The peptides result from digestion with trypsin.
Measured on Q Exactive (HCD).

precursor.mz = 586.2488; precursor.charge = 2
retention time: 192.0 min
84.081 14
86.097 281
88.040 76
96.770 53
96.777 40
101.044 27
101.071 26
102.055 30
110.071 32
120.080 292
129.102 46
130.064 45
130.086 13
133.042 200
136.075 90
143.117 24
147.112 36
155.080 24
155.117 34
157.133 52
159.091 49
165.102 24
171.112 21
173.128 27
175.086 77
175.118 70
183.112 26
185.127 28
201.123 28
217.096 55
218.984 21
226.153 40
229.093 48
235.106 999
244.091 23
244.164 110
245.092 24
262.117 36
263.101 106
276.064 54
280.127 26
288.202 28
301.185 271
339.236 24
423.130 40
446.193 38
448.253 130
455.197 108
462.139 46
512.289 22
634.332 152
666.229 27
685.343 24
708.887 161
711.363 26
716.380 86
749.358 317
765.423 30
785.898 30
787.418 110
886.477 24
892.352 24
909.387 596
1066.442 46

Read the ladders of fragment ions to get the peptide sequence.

The precursor is at m/z 586.2488, its charge is 2+, and its neutral mass is 1170.483 Da.

The y ions, taken from the C-terminus, build up from water plus a proton (19.018):
y1 147.112: +128.094 = K
y2 244.164: +97.052 = P
y3 301.185: +57.021 = G
y4 448.253: +147.068 = F
y5 634.332: +186.079 = W
y6 749.358: +115.026 = D
y7 909.387: +160.029 = C(+57.02)
Between the last y ion and the whole peptide (MH+): 262.10 = a gap, perhaps D + F

Starting from a proton (1.007), the b series reads from the N-terminus:
b2 263.101: +262.094 = a gap, perhaps D + F, or M + M
b3 423.130: +160.029 = C(+57.02)

From these steps alone: {262.094}C(cam)DWFGPK.

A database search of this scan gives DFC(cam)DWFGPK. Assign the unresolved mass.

DF accounts for the 262.094 gap (calc. 262.095).
Peptide mass: 1170.480 Da (calculated).

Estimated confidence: near certain, 99%
Matched peaks:
| m/z | ion |
|---|---|
| 84.081 | imm. K-NH3 |
| 88.040 | a1 |
| 120.080 | imm. F |
| 129.102 | y1-H2O |
| 130.086 | y1-NH3 |
| 133.042 | imm. C(cam) |
| 147.112 | y1 |
| 155.080 | int(GP) |
| 159.091 | imm. W |
| 226.153 | y2-H2O |
| 235.106 | a2 |
| 244.164 | y2 |
| 245.092 | b2-H2O |
| 263.101 | b2 |
| 276.064 | int(C(cam)D) |
| 301.185 | y3 |
| 423.130 | b3 |
| 446.193 | y7-H2O++ |
| 448.253 | y4 |
| 455.197 | y7++ |
| 462.139 | int(C(cam)DW) |
| 634.332 | y5 |
| 749.358 | y6 |
| 892.352 | y7-NH3 |
| 909.387 | y7 |